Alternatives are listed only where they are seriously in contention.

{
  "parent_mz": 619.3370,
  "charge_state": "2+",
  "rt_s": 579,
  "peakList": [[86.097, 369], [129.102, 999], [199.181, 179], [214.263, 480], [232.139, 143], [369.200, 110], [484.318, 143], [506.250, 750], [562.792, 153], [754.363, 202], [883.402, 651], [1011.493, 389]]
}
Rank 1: LLKEQQEHGR - 99%
Modified residues: none; Chemical formula: C52H88N18O17; Calculated mass: 1236.6575 Da; Mass error: +1.6 ppm; Precursor neutral mass: 1236.659 Da
Peaks accounted for: 86.10 is imm L/I | 199.18 is a2 | 232.14 is y2 | 369.20 is y3 | 484.32 is b4 | 506.25 is y8++ | 562.79 is y9++ | 754.36 is y6 | 883.40 is y7 | 1011.49 is y8

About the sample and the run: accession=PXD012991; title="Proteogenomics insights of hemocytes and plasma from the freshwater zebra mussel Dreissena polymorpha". Source species: Dreissena polymorpha. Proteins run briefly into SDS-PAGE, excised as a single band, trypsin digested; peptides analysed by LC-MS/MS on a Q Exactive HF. The protease used was trypsin.